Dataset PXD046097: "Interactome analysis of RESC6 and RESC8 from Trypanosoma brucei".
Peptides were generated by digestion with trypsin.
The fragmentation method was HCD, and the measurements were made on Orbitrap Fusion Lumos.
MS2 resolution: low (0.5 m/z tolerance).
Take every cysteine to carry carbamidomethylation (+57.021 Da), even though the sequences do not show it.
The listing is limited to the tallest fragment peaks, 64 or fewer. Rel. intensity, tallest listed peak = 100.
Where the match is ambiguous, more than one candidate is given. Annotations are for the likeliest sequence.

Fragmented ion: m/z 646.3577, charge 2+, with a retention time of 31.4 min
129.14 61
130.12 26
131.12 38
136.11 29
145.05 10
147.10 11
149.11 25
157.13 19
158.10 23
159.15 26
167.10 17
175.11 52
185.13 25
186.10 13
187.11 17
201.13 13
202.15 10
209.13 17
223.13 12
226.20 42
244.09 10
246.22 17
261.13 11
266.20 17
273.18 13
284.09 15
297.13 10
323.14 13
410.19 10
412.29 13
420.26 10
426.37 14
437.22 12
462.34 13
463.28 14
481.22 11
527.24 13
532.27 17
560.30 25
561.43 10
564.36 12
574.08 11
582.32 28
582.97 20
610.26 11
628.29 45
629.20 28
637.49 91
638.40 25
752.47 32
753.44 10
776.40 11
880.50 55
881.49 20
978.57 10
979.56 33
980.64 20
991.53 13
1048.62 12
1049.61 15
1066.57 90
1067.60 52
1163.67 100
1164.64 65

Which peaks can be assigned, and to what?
[(175.11, "y1 +R"), (437.22, "y3 +YV"), (752.47, "y6 +DSI"), (880.50, "y7 +Q"), (979.56, "y8 +V"), (1066.57, "y9 +S"), (1163.67, "y10 +P"), (582.32, "y10++"), (226.20, "b2 +KP"), (412.29, "b4 +SV"), (157.13, "y1-H2O"), (158.10, "y1-NH3"), (420.26, "y3-NH3"), (1048.62, "y9-H2O"), (1049.61, "y9-NH3"), (209.13, "b2-NH3"), (136.11, "Imm-Y"), (753.44, "y6 iso1"), (881.49, "y7 iso1"), (980.64, "y8 iso1"), (1067.60, "y9 iso1"), (1164.64, "y10 iso1")]

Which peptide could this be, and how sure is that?
KPSVQDSIYVR [0.99]

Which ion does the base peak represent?
What appears at m/z 1163.67 is y10, namely the last 10 residues (PSVQDSIYVR), charge 1+.

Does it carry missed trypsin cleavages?
No.

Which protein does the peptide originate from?
Uncharacterized protein (Tb11.01.3490, Q383B8), residues 153 to 163.